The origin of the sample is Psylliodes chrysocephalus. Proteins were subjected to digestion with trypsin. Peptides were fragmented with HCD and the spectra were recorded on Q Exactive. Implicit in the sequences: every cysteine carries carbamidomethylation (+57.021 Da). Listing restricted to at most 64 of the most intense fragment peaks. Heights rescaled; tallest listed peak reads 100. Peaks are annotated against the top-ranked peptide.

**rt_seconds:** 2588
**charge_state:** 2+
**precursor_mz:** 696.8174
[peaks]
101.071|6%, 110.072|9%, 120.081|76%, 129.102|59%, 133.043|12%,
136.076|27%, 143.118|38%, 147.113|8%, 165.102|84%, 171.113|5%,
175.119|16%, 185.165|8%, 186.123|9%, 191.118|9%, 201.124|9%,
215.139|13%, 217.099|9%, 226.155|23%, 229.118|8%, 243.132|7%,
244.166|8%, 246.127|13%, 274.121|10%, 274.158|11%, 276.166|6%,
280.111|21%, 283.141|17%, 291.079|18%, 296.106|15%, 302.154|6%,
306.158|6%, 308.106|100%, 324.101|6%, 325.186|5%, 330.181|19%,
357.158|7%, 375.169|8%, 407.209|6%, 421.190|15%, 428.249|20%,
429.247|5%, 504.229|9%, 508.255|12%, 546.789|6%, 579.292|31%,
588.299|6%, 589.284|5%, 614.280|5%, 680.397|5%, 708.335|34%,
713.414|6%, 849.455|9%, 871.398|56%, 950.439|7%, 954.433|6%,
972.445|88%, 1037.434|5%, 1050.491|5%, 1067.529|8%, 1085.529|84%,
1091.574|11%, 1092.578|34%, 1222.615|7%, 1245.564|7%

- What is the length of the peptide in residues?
  The peptide is 11 residues long.

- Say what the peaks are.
  175.119: y1
276.166: y2
407.209: y3
508.255: y4
579.292: y5
708.335: y6
871.398: y7
972.445: y8
1085.529: y9
1245.564: y10
308.106: b2
421.190: b3
954.433: y8-18
614.280: y10-18(2+)
504.229: b4-18
280.111: a2
215.139: int. LT
246.127: int. CL-28
274.121: int. CL
357.158: int. CLT-18
375.169: int. CLT
120.081: imm(F)
133.043: imm(C(cam))
136.076: imm(Y)

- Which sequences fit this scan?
  FCLTYEATMTR
Certainty: high

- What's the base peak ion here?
  mz=308.106; ion=b2; description=the first 2 residues (FC), charge 1+

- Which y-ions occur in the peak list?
  y1, y2, y3, y4, y5, y6, y7, y8, y9 and y10.